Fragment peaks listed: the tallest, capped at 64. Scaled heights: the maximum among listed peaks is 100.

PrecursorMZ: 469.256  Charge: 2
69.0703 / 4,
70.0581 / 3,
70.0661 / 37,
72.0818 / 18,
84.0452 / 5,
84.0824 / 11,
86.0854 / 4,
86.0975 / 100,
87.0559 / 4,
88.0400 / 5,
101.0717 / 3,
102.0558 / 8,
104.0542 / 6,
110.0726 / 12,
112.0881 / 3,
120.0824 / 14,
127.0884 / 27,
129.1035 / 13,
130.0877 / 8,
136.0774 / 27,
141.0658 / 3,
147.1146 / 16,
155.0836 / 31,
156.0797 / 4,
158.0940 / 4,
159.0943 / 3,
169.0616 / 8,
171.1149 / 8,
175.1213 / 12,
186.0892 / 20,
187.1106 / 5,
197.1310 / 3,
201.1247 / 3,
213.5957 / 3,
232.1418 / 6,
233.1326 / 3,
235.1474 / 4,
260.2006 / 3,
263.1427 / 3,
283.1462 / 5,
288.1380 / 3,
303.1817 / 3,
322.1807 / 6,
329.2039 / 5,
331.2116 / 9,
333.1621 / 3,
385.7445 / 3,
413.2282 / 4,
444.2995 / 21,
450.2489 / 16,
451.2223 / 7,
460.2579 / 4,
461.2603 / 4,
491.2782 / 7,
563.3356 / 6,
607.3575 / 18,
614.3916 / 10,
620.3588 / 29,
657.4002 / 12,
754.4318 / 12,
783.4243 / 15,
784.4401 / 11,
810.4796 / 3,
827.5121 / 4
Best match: GPYGIFAGR, very strong
Elemental formula: C44H64N12O11
Monoisotopic mass: 936.4818 Da
Backbone bonds with an ion: 7 of 8
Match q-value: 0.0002
Organism: Homo sapiens
Measured neutral mass: 936.497 Da
Order not shown by the fragments: G1-P2
Fragment assignments: 175.1213 = y1, 232.1418 = y2, 303.1817 = y3, 450.2489 = y4, 563.3356 = y5, 620.3588 = y6, 783.4243 = y7, 155.0836 = b2, 158.0940 = y1-17, 127.0884 = a2, 171.1149 = int GI, 70.0661 = immonium P, 86.0975 = immonium L/I, 112.0881 = immonium R-17, 120.0824 = immonium F, 136.0774 = immonium Y

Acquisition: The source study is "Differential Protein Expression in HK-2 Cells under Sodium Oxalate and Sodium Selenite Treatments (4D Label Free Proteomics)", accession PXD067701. Derived from Homo sapiens. Recorded for this sample: strain: HK-2; material: cells. The sample was digested using trypsin. The mass spectrometer used was Q Exactive, with HCD as the fragmentation method.